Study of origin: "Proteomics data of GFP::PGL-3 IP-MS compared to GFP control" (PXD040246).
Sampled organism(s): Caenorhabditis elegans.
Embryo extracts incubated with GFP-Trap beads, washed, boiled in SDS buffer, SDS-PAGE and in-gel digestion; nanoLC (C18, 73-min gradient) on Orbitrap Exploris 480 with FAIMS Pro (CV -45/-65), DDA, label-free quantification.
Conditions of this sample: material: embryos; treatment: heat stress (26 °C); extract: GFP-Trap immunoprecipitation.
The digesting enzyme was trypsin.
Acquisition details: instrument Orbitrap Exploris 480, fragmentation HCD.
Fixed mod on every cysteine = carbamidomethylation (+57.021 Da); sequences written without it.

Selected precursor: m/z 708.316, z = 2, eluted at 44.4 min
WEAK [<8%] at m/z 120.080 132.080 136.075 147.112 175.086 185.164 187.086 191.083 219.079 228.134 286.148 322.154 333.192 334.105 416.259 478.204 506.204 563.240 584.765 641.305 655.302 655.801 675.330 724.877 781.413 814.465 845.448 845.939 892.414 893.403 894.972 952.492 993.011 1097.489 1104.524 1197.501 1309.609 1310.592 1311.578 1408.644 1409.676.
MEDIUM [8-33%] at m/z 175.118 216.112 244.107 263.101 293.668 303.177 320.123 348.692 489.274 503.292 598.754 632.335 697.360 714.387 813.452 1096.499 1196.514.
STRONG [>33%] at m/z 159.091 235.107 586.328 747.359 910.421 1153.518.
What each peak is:
175.118,y1
303.177,y2
416.259,y3
503.292,y4
632.335,y5
747.359,y6
910.421,y7
1096.499,y8
1153.518,y9
263.101,b2
320.123,b3
506.204,b4
286.148,y2-NH3
892.414,y7-H2O
893.403,y7-NH3
235.107,a2
478.204,a4
216.112,internal-GW-CO
244.107,internal-GW
120.080,imm F
136.075,imm Y
159.091,imm W
Matches:
* DFGWYDESIQR	99%
Mods: none; Calculated monoisotopic mass: 1414.6153 Da; Intensity explained: 60%; Bonds covered: 9 of 10; Order taken from the database: D1-F2